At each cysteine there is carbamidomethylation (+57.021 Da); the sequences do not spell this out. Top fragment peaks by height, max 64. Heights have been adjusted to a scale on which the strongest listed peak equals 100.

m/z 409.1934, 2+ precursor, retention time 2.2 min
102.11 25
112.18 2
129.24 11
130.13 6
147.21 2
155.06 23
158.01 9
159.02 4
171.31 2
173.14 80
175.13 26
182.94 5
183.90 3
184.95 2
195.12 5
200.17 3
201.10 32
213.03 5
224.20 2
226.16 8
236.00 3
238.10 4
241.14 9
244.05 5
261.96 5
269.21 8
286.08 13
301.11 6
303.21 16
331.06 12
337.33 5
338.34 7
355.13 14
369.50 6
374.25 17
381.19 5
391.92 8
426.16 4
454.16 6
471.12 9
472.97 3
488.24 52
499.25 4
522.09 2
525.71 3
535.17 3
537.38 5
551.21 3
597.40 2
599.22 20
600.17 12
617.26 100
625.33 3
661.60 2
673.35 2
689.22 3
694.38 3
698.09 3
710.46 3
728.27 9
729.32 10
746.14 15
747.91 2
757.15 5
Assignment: AEENAQR
Estimated probability: 99%
Also possible: none found
Modified residues: none
Formula: C31H52N12O14
Theoretical neutral mass: 816.3726 Da
Annotated peaks:
| m/z | ion |
|---|---|
| 617.26 | y5 |
| 173.14 | a2 |
| 488.24 | y4 |
| 201.10 | b2 |
| 175.13 | y1 |
| 599.22 | y5-H2O |
| 374.25 | y3 |
| 303.21 | y2 |
| 286.08 | y2-NH3 |
| 729.32 | y6-NH3 |
| 158.01 | y1-NH3 |
| 728.27 | y6-H2O |
| 426.16 | b4-H2O |
| 625.33 | b6-H2O |

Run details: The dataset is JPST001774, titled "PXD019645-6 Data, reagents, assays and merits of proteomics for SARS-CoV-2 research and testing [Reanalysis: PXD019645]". Digestion protease: trypsin. The peptides were measured on Orbitrap Fusion Lumos. Fragment m/z values are accurate only to about 0.5.